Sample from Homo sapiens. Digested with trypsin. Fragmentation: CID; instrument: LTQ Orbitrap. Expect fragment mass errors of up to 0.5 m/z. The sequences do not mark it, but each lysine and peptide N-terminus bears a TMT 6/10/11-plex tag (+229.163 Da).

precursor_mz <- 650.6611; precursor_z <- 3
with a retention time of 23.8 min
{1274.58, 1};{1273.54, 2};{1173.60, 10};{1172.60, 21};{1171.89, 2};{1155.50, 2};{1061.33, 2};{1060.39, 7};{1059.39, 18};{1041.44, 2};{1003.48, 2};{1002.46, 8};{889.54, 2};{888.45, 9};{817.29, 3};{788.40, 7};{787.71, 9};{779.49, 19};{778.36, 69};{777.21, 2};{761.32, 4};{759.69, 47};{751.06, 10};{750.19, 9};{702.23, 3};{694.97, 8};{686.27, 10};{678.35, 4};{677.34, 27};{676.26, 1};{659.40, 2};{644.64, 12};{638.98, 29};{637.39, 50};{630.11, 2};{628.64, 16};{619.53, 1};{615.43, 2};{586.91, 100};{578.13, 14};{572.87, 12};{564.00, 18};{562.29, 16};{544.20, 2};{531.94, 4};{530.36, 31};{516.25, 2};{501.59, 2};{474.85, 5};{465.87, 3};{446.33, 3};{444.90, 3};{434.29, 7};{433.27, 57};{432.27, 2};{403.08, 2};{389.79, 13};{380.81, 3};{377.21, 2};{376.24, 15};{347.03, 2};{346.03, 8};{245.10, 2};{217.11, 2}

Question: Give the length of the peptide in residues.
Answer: Peptide length = 14 residues.

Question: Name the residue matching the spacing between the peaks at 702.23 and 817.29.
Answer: The gap equals 115.06 and corresponds to aspartate (D), which has a residue mass of 115.03.

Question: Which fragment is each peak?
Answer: {"586.91": "b9++", "778.36": "y5", "433.27": "y2", "637.39": "b10++", "759.69": "b12++", "530.36": "b8++", "677.34": "y4", "1172.60": "b9", "779.49": "y5 iso1", "1059.39": "b8", "562.29": "y3", "376.24": "y1", "389.79": "y5++", "644.64": "prec-H2O+++", "686.27": "b11-H2O++ or b11-NH3++", "1173.60": "b9 iso1", "787.71": "b13++", "888.45": "b6", "1002.46": "b7", "694.97": "b11++", "434.29": "y2 iso1", "1060.39": "b8 iso1", "474.85": "y7++", "678.35": "y4 iso1", "761.32": "y5-NH3", "531.94": "y8++", "817.29": "b5", "446.33": "y6++", "465.87": "y7-H2O++", "702.23": "b4", "1273.54": "b10", "1003.48": "b7 iso1", "659.40": "y4-H2O", "1155.50": "b9-NH3", "217.11": "y2++", "377.21": "y1 iso1", "889.54": "b6 iso1", "1274.58": "b10 iso1"}

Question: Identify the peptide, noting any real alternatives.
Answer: DLDEDANGITDEGK 0.99

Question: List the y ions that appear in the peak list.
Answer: y1, y2, y3, y4, y5, y6, y7 and y8.